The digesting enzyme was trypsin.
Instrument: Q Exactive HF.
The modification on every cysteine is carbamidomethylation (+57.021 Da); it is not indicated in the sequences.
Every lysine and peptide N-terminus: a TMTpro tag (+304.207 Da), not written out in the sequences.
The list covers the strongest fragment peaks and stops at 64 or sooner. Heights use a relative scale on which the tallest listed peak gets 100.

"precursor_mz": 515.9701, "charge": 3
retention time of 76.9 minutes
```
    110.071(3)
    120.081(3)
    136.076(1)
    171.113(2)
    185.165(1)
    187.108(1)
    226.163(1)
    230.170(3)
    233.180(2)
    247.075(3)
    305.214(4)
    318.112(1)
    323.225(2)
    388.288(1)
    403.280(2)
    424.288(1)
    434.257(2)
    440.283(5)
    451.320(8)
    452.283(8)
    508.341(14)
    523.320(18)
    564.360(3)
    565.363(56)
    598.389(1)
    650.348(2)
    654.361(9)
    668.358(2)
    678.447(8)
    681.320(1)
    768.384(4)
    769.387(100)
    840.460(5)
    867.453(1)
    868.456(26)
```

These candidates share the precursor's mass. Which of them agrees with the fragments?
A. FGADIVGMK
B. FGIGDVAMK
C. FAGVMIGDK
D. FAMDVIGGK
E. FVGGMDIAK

D: FAMDVIGGK.

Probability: 0.99
Matched peaks: [(120.081, "imm. F"), (171.113, "int(IG)"), (226.163, "y1(2+)"), (247.075, "int(MD)"), (305.214, "intact tag"), (318.112, "int(AMD)"), (424.288, "a1"), (451.320, "y1"), (452.283, "b1"), (508.341, "y2"), (523.320, "b2"), (565.363, "y3"), (654.361, "b3"), (678.447, "y4"), (769.387, "b4"), (840.460, "a5"), (868.456, "b5")]